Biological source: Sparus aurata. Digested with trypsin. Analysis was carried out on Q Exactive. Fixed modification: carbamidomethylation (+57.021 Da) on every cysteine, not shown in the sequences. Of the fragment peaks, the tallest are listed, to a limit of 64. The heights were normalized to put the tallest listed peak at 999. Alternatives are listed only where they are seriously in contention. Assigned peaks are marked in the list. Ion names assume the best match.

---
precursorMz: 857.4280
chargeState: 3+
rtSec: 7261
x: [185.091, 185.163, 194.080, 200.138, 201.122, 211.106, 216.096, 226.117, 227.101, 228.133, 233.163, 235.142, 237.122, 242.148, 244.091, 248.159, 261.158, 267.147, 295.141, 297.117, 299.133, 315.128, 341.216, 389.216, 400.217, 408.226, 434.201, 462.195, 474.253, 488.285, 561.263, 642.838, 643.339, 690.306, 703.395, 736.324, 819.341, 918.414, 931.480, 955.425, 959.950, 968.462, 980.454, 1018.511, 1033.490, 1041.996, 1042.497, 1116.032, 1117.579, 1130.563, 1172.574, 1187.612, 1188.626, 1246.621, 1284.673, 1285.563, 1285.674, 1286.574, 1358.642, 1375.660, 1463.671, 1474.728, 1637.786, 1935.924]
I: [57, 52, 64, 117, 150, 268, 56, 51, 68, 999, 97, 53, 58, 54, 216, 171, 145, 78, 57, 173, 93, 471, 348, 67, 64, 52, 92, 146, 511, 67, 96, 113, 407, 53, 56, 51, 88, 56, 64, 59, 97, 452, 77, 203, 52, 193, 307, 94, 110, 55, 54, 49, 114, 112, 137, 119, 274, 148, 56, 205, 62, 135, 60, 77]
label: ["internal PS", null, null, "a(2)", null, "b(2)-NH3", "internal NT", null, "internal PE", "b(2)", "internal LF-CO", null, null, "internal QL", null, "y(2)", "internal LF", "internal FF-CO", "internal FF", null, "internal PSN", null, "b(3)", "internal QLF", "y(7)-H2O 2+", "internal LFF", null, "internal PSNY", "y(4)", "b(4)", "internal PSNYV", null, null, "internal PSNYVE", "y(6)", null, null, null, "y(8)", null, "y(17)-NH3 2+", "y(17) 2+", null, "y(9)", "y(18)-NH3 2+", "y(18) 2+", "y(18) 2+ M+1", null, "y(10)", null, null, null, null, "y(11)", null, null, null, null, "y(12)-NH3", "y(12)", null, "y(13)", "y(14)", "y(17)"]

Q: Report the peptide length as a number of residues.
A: 22 residues in total.

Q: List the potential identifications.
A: VQLFFPSNYVEEVSNNTKPETK
Certainty: 99%

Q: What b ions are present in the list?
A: b2, b3 and b4.

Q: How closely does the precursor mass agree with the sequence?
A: The calculated m/z equals 857.4306; accordingly, the error equals -3.1 ppm.

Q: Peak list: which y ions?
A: y2, y4, y6, y8, y9, y10, y11, y12, y13, y14, y17 and y18.